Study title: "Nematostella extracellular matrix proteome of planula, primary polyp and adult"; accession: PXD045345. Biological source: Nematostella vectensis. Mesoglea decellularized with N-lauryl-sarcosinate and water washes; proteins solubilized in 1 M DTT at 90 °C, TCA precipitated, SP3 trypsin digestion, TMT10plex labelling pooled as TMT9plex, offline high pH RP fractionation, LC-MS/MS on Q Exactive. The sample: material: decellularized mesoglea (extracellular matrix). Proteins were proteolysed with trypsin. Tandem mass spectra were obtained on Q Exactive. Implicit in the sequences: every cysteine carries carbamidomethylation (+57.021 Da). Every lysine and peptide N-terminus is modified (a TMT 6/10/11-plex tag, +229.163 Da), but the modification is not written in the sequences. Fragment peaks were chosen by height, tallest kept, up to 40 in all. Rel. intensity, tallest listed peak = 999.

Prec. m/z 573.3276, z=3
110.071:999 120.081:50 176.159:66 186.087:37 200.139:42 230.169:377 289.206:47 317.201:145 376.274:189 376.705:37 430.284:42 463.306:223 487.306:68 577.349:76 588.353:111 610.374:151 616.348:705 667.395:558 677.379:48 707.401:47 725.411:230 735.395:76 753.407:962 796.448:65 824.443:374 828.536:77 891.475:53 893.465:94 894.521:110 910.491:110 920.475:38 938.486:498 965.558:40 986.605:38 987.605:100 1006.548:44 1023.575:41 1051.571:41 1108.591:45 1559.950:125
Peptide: SLGEHANIGFSK (secure, 99%)
Mods: only the fixed ones
Mass error: +2.6 ppm
Neutral mass: 1716.961 Da
Order not fixed by the main ion series: none
Identified fragments: 110.071 is immonium H | 753.407 is b5 | 616.348 is b4 | 667.395 is y4 | 938.486 is b7 | 230.169 is intact tag | 824.443 is b6 | 725.411 is a5 | 463.306 is y2 | 376.274 is y1 | 610.374 is y3 | 317.201 is b1 | 588.353 is a4 | 910.491 is a7 | 894.521 is y6 | 735.395 is b5-H2O | 487.306 is b3 | 796.448 is a6 | 120.081 is immonium F | 289.206 is a1 | 1108.591 is b9 | 430.284 is b2 | 1023.575 is a8 | 1051.571 is b8 | 965.558 is y7 | 920.475 is b7-H2O | 186.087 is int(AN)